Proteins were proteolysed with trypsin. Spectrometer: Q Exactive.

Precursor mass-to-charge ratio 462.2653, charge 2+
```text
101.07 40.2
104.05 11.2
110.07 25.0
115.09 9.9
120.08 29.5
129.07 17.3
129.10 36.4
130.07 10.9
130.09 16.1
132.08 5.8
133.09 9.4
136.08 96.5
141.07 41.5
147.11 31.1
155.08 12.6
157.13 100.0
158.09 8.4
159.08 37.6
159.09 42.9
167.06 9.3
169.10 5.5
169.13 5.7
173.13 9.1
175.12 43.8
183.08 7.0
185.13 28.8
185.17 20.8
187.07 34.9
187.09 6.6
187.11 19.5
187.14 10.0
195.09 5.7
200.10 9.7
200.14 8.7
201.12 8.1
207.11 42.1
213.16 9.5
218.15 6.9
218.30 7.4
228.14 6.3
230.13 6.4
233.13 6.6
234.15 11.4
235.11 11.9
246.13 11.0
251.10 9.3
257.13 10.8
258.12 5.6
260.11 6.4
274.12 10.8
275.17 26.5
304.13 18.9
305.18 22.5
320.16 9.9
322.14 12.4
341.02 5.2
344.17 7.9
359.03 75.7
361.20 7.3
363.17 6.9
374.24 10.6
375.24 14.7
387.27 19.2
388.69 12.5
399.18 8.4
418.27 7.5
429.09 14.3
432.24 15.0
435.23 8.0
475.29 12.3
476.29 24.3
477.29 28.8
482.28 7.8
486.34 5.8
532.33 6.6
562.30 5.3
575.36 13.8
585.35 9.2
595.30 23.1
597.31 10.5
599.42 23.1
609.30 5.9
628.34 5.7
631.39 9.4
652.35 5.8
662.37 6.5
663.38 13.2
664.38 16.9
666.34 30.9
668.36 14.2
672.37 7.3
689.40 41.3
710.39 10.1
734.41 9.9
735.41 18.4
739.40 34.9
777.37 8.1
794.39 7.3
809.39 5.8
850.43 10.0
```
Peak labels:
157.13  a2
136.08  imm. Y
129.10  y1-H2O
739.40  y7
147.11  y1
185.13  b2
305.18  y3
304.13  int. ASY-H2O
130.09  y1-NH3
668.36  y6
322.14  int. ASY
234.15  y2
201.12  y4-NH3 2+
435.23  int. IASY
418.27  y4
672.37  b7-H2O
361.20  y7-H2O 2+
Match: AIASYIASK, possible, 50%; else ALASYIASK, possible, 50%
Neutral mass: 922.516 Da